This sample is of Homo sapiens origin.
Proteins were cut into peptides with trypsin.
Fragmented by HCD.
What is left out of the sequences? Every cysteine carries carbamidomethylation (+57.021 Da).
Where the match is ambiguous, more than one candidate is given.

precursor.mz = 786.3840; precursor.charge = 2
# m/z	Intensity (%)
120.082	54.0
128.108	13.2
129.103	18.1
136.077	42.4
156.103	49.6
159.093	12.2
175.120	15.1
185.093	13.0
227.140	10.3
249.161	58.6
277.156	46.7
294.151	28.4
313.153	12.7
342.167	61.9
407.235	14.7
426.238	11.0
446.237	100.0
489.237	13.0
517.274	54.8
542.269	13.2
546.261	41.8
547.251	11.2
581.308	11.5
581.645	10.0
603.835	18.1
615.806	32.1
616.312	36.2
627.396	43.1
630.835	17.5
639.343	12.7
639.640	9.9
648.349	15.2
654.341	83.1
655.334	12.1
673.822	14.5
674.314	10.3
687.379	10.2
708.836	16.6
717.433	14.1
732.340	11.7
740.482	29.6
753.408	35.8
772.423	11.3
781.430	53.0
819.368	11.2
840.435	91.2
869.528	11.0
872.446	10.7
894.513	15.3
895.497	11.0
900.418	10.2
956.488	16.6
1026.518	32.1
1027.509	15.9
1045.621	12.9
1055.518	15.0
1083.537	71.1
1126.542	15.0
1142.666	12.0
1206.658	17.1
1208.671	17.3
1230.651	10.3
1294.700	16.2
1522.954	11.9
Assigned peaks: {"y1+": 175.120, "y4+": 446.237, "y5+": 517.274, "y6+": 654.341, "y7+": 753.408, "y8+": 840.435, "y9+": 1026.518, "y10+": 1083.537, "y10++": 542.269, "y11++": 615.806, "y13++": 708.836, "b1+": 156.103, "b2+": 227.140, "b3+": 342.167, "b4+": 489.237, "b5+": 546.261, "b6+": 732.340, "b7+": 819.368, "b10+": 1126.542, "b8-H2O+": 900.418, "a1+": 128.108, "internal-PS": 185.093, "imm. F": 120.082, "imm. W": 159.093, "y11++ isotope": 616.312}
Sequences that fit:
1. [Acetyl]-IADFGWSVHAPSSR - high
Modifications: acetylation on the N-terminus
Molecular formula: C71H102N20O21
Calculated mass: 1570.7528 Da
Precursor error: +0.4 ppm
Bonds covered: 11 of 13
Protein match: Aurora kinase A (AURKA, O14965)
Protein's organism: Homo sapiens
Order not shown by the fragments: P11-S13